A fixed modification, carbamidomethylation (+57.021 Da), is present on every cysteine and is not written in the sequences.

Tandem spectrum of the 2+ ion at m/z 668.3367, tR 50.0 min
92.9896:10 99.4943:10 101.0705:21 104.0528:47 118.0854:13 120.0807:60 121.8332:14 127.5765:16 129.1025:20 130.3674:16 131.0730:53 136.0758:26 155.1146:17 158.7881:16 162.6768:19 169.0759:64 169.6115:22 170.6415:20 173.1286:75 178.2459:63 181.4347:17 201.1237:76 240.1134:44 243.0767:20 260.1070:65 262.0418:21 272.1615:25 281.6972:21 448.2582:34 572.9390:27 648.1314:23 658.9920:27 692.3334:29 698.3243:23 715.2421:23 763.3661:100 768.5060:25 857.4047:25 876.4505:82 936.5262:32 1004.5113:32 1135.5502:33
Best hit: SLMQIAEDLGMK, probability 99%
Mass error: +1.1 ppm
Intensity explained: 39%
Labelled peaks:
m/z 101.0705: immonium Q
m/z 104.0528: immonium M
m/z 129.1025: y1-H2O
m/z 173.1286: a2
m/z 201.1237: b2
m/z 448.2582: y4
m/z 692.3334: y6
m/z 763.3661: y7
m/z 876.4505: y8
m/z 1004.5113: y9
m/z 1135.5502: y10

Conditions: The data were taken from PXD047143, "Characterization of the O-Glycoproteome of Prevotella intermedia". Organism: Prevotella intermedia ATCC 25611 = DSM 20706. Experimental condition: strain: ATCC 25611. The proteins had been digested by trypsin. The spectra were recorded on Orbitrap Fusion Lumos.